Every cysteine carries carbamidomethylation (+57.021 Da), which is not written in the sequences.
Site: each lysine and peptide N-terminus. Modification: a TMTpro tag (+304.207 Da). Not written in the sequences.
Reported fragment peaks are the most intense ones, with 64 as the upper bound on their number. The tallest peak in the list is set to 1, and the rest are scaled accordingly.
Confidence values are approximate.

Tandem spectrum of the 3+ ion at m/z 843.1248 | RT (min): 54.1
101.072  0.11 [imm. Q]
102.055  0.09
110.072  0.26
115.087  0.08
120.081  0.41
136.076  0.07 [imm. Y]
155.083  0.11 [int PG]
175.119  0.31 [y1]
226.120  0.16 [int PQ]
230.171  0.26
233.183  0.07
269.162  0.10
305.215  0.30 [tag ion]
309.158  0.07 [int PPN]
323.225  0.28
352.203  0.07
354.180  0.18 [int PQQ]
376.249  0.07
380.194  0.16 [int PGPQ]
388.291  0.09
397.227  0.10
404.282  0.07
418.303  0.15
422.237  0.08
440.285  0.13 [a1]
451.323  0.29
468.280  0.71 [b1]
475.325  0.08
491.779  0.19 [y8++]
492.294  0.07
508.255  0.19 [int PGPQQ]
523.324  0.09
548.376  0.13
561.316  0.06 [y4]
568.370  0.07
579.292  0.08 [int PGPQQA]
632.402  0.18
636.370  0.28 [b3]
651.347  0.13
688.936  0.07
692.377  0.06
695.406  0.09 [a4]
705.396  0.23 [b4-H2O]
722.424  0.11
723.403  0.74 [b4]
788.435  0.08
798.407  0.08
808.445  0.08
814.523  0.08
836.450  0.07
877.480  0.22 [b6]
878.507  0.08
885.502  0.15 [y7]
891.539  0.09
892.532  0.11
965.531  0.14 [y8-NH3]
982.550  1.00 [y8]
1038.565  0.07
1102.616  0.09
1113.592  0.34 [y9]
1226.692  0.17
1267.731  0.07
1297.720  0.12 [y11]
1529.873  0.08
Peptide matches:
#1 YPASPGPQQALMPPNLWSLR 99%
Mods: only the fixed ones
Calculated monoisotopic mass: 2526.3378 Da
Matched intensity: 57%
Bonds covered: 10 of 19
Protein match: Brain-enriched guanylate kinase-associated protein (Begain, Q68EF6)
Residues: 381-400
Taxon: Mus musculus
Measured neutral mass: 2526.353 Da

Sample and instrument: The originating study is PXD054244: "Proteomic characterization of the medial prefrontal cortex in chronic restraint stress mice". The biological material was derived from Mus musculus. Sample details: material: medial prefrontal cortex. Enzyme used for proteolysis: trypsin. MS used: Orbitrap Fusion Lumos.